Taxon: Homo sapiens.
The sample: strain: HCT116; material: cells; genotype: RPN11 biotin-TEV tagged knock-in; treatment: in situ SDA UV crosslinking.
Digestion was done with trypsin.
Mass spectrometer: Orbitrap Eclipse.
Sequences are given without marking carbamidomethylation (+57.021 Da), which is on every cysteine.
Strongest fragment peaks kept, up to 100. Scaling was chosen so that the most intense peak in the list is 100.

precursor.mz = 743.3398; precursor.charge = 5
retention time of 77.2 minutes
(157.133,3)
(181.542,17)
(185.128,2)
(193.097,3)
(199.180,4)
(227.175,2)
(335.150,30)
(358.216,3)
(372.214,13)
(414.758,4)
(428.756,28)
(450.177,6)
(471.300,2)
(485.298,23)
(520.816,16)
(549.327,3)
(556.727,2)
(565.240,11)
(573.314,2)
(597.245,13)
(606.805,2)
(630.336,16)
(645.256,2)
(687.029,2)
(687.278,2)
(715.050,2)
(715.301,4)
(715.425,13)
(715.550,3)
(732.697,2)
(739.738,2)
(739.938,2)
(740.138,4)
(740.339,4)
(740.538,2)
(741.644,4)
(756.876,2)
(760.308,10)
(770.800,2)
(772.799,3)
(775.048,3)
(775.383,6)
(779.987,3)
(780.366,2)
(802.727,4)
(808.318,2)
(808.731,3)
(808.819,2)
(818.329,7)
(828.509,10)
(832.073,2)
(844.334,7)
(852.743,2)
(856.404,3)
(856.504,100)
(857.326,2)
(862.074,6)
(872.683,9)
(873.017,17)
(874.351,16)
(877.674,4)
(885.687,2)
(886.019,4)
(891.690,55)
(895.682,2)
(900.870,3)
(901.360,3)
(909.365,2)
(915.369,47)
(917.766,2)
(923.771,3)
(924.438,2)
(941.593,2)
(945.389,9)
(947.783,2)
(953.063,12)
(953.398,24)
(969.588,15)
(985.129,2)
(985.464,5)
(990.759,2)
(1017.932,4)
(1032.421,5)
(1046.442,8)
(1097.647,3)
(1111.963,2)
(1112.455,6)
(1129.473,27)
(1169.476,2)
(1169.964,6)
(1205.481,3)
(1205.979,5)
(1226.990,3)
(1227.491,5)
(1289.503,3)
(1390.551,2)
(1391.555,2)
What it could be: no peptide assigned
Measured neutral mass: 3711.663 Da